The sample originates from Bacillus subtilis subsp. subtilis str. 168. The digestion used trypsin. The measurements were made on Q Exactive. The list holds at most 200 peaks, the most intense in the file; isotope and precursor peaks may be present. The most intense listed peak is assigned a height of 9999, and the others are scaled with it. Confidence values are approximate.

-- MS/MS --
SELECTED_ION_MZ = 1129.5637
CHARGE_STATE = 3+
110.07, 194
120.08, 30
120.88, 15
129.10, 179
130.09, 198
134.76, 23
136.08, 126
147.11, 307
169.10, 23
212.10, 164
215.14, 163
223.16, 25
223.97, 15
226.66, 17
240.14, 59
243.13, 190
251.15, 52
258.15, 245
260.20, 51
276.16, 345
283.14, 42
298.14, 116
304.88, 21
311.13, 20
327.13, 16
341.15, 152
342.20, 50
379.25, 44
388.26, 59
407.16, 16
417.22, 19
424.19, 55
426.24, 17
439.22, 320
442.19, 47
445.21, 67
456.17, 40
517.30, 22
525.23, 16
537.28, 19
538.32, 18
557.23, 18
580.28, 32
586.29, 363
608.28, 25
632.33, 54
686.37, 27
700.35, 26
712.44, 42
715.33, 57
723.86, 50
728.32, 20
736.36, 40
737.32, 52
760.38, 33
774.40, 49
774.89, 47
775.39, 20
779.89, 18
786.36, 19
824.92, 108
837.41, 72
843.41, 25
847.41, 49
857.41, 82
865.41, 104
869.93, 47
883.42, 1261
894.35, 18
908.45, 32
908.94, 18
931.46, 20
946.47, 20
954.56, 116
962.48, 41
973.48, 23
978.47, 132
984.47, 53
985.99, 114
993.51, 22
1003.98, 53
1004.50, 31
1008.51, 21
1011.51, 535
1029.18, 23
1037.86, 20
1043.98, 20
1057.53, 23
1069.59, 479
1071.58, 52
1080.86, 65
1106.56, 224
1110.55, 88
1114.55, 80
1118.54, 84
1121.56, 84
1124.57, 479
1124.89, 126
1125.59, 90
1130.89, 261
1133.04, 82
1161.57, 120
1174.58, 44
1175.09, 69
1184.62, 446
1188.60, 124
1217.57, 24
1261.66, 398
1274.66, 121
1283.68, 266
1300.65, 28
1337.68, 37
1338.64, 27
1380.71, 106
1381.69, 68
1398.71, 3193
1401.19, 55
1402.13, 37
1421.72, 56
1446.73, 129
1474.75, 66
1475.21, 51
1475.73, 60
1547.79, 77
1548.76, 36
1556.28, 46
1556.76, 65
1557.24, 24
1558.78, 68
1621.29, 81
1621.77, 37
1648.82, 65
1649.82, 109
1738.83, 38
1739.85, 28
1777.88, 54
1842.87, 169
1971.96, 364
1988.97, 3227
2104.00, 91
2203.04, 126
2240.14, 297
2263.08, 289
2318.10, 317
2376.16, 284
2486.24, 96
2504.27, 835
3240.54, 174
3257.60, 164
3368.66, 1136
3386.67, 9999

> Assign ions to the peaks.
147.11 y1+ | 276.16 y2+ | 439.22 y3+ | 586.29 y4+ | 715.33 y5+ | 786.36 y6+ | 883.42 y7+ | 1011.51 y8+ | 1261.66 y10+ | 1446.73 y12+ | 1547.79 y13+ | 774.40 y13++ | 1648.82 y14+ | 824.92 y14++ | 1777.88 y15+ | 946.47 y16++ | 1988.97 y17+ | 2104.00 y18+ | 2318.10 y20+ | 243.13 b2+ | 342.20 b3+ | 712.44 b6+ | 954.56 b8+ | 1069.59 b9+ | 1184.62 b10+ | 1283.68 b11+ | 1398.71 b12+ | 869.93 b15++ | 2263.08 b20+ | 2376.16 b21+ | 1188.60 b21++ | 2504.27 b22+ | 1474.75 b26++ | 1556.28 b27++ | 129.10 y1-H2O+ | 130.09 y1-NH3+ | 258.15 y2-H2O+ | 865.41 y7-H2O+ | 993.51 y8-H2O+ | 1971.96 y17-NH3+ | 985.99 y17-H2O++ | 1043.98 y18-NH3++ | 538.32 b5-H2O+ | 1380.71 b12-H2O+ | 1381.69 b12-NH3+ | 2486.24 b22-H2O+ | 215.14 a2+ | 3386.67 prec+ | 169.10 internal-PA | 212.10 internal-PN | 223.16 internal-HL-CO | 251.15 internal-HL | 298.14 internal-PAE | 327.13 internal-DPN | 341.15 internal-PNE | 379.25 internal-HLK | 442.19 internal-PNET | 445.21 internal-PAEF | 456.17 internal-DPNE | 737.32 internal-PAEFYE | 110.07 imm H | 120.08 imm F | 136.08 imm Y | 1649.82 y14+ iso1

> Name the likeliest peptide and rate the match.
ELVTLRLEDDVDPNETTGQHLKPAEFYEK, confident